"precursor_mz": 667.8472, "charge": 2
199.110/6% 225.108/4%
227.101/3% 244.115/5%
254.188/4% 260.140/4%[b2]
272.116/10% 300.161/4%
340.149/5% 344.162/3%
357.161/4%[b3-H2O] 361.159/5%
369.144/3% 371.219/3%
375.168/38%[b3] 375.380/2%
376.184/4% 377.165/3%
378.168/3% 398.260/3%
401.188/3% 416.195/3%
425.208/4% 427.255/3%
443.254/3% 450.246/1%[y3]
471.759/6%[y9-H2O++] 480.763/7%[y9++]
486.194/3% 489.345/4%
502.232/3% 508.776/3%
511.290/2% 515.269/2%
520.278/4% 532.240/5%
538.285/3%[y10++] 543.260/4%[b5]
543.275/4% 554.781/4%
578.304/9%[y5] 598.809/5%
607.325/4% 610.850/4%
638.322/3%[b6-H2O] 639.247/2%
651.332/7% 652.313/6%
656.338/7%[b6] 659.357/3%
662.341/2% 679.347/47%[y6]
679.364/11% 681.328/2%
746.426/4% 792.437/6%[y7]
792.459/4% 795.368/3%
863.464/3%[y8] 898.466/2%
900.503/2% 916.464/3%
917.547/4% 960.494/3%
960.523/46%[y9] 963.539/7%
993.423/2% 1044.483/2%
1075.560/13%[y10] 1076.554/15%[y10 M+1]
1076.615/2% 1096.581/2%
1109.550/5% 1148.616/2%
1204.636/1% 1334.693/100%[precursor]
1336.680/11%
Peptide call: MKDPAITGAFQR, probability 0.99
Modifications: none
Theoretical neutral mass: 1333.6813 Da
Error: -1.1 ppm
Matched intensity: 59%
Backbone bonds with an ion: 7 of 11
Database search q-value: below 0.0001
Source protein: Outer membrane protein, hypothetical (BruAb1_0920, Q57DK0)
Taxon: Brucella abortus

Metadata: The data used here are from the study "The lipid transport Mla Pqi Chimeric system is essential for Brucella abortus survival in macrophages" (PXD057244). Taxonomy: Brucella abortus. Experimental condition: material: cell lysate; extract: Strep-tag affinity pull-down of MpcA (MagStrep XT beads). The protease used was trypsin. Spectra from timsTOF Pro.